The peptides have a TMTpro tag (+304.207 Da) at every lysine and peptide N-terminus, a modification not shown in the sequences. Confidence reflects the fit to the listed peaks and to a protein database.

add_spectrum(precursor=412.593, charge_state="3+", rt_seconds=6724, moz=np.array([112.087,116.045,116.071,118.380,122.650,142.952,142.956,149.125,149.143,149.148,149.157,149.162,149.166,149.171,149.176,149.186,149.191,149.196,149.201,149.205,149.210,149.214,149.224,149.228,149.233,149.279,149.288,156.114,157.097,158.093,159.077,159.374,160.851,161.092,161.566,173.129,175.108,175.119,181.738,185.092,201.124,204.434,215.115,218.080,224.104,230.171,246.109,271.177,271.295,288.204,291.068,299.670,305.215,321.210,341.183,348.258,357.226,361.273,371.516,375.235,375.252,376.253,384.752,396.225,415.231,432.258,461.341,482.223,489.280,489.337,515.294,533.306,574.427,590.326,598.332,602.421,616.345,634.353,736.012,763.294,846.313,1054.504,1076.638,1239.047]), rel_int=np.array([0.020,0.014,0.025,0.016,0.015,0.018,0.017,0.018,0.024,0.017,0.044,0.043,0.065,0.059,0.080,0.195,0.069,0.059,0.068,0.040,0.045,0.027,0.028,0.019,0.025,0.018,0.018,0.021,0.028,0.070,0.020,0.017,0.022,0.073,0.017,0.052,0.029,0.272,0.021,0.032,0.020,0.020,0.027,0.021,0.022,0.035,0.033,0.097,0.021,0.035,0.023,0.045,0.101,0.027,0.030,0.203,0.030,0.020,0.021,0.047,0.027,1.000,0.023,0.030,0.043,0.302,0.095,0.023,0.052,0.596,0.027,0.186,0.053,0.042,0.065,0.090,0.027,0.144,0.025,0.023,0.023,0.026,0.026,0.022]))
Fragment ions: 112.087 R-NH3 immonium, 158.093 y1-NH3, 159.077 int TG, 173.129 int SL-CO, 175.119 y1, 201.124 int SL, 246.109 int TGS, 271.177 y2-NH3, 288.204 y2, 305.215 tag ion, 348.258 a1, 357.226 y3-H2O, 375.235 y3, 376.253 b1, 415.231 y4-NH3, 432.258 y4, 461.341 a2, 489.337 b2, 515.294 y5-H2O, 533.306 y5, 574.427 a3, 602.421 b3, 616.345 y6-H2O, 634.353 y6
Likeliest peptide: ALLTTGSLR 0.99
PTMs: only the fixed ones | Calculated mass: 1234.7570 Da | Matched intensity: 64% | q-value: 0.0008

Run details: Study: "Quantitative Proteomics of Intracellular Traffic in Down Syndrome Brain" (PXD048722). The sample derives from Mus musculus. The study asks whether chronic fluoxetine treatment in young adulthood changes the synaptic proteome of the cerebral cortex in the Ts65Dn Down syndrome mouse model compared with euploid littermates. Male trisomic and euploid mice received fluoxetine or water from 28 to 88 days of age (4 per group), and synaptic fractions were compared by multiplexed quantitative proteomics. Recorded for this sample: strain: Ts65Dn x B6C3F1 offspring; material: cerebral cortex synaptic fraction; extract: Triton-insoluble synaptic fraction. Proteolysis: trypsin. What were the spectra measured on? Orbitrap Fusion.